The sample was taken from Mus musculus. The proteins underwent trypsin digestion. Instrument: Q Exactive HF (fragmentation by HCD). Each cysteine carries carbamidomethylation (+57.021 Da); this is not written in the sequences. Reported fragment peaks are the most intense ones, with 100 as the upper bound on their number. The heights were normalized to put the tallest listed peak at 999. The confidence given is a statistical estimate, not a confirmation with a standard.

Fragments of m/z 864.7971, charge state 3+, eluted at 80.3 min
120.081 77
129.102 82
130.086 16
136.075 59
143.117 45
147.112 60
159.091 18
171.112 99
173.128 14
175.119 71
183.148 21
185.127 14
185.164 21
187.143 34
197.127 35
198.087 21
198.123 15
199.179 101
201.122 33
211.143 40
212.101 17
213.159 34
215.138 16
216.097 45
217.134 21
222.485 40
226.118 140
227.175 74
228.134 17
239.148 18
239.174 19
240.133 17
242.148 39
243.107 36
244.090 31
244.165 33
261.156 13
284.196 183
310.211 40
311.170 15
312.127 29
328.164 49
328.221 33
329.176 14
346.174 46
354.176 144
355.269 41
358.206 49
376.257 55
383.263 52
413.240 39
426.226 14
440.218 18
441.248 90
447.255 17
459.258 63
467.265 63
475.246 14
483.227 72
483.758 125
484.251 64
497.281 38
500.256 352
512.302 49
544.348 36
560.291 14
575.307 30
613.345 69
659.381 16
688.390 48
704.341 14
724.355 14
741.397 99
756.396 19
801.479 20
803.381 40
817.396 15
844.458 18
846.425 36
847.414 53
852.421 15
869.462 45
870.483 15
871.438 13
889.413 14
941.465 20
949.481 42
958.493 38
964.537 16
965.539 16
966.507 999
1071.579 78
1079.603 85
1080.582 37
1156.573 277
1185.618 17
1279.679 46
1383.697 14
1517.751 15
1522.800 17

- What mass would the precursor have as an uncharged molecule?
  That works out to 2591.369 Da: (m/z − 1.00728) × 3.

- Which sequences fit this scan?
  VALVEFANNLNQSLIPQQIPNNR - 99%

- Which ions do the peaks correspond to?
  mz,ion
120.081,imm F
143.117,a2
171.112,b2
173.128,int SL-28
175.119,y1
183.148,int IP-28
185.127,int AL
185.164,int LV-28
198.087,int QS-18
198.123,int PQ-28
199.179,int LI-28
201.122,int SL
211.143,int IP
212.101,int PN
213.159,int LV
216.097,int QS
226.118,int PQ
227.175,int LI
228.134,int NL
242.148,int QI
243.107,int NQ
284.196,b3
354.176,int PQQ
355.269,a4
383.263,b4
413.240,int ALVE
475.246,y8-17(2+)
483.227,y4-17
483.758,y8(2+)
500.256,y4
512.302,b5
613.345,y5
659.381,b6
741.397,y6
844.458,b8
852.421,y7-17
869.462,y7
941.465,b9-17
949.481,y8-17
958.493,b9
966.507,y8
1071.579,b10
1079.603,y9
1185.618,b11
1383.697,b13-17

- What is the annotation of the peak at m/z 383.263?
  What appears at m/z 383.263 is b4, namely the first 4 residues (VALV), charge 1+.